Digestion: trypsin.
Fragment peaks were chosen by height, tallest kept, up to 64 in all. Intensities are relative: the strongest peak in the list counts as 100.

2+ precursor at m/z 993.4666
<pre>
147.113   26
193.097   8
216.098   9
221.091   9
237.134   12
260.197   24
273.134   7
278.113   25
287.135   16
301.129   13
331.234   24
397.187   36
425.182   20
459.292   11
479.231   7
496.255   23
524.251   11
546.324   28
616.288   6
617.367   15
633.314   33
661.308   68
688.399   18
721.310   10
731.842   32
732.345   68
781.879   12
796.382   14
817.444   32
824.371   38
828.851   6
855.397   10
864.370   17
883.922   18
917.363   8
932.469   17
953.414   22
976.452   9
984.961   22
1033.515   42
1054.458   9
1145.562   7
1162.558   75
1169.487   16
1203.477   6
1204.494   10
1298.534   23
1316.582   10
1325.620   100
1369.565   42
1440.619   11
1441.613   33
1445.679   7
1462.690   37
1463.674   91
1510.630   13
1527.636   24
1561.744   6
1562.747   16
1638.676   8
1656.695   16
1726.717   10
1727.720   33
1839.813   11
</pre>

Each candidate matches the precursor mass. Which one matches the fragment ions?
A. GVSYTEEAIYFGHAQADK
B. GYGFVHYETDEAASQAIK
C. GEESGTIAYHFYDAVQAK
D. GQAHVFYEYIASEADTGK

Choice B, GYGFVHYETDEAASQAIK.

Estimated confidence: firm
Fragment ions:
147.113 → y1
260.197 → y2
331.234 → y3
459.292 → y4
546.324 → y5
617.367 → y6
688.399 → y7
817.444 → y8
932.469 → y9
1033.515 → y10
1162.558 → y11
1325.620 → y12
1462.690 → y13
731.842 → y13²⁺
1561.744 → y14
221.091 → b2
278.113 → b3
425.182 → b4
524.251 → b5
661.308 → b6
824.371 → b7
953.414 → b8
1054.458 → b9
1169.487 → b10
1298.534 → b11
1369.565 → b12
1527.636 → b14
1726.717 → b16
1839.813 → b17
1638.676 → b15-NH3
193.097 → a2
397.187 → a4
496.255 → a5
633.314 → a6
796.382 → a7
216.098 → int(SQ)
237.134 → int(VH)
273.134 → int(HY-CO)
287.135 → int(ASQ)
301.129 → int(HY)